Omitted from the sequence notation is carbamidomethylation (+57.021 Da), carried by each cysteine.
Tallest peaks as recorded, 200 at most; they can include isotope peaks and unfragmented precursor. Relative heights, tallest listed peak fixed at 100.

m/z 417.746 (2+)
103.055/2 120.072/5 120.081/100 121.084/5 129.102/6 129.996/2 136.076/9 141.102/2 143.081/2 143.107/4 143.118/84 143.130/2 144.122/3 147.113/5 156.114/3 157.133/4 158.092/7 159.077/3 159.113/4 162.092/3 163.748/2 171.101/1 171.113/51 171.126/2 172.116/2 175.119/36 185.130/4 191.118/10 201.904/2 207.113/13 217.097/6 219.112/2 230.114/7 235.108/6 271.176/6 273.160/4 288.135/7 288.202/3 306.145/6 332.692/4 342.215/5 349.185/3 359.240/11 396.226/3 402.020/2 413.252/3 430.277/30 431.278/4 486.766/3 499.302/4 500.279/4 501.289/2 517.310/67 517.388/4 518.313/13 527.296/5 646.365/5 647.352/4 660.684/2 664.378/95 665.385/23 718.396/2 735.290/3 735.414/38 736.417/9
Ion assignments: y1 (175.119) | y2 (288.202) | y3 (359.240) | y4 (430.277) | y5 (517.310) | y6 (664.378) | y6^2 (332.692) | y7 (735.414) | b2 (171.113) | y1-NH3 (158.092) | y2-NH3 (271.176) | y3-NH3 (342.215) | y4-NH3 (413.252) | y5-H2O (499.302) | y5-NH3 (500.279) | y6-H2O (646.365) | y6-NH3 (647.352) | y7-NH3 (718.396) | a2 (143.118) | int AA (143.081) | int AL-CO (157.133) | int SA (159.077) | int AL (185.130) | int AF-CO (191.118) | int FS-CO (207.113) | int FS-H2O (217.097) | int AF (219.112) | int SAA (230.114) | int FS (235.108) | int AFS-H2O (288.135) | int AFS (306.145) | imm F (120.081) | imm F isotope (121.084) | a2 isotope (144.122) | b2 isotope (172.116) | y4 isotope (431.278) | y5 isotope (518.313) | y6 isotope (665.385) | y7 isotope (736.417)
Peptide: VAFSAALR
Confidence: confident
Other contenders: none
Bond coverage: 7 of 7; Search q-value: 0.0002; Order taken from the database: none

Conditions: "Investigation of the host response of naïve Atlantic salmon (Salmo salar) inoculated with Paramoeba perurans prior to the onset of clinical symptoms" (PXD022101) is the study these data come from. Sampled organism(s): Salmo salar. Sample conditions: material: blood serum. enzyme=trypsin. Spectra were recorded on Q Exactive using HCD fragmentation.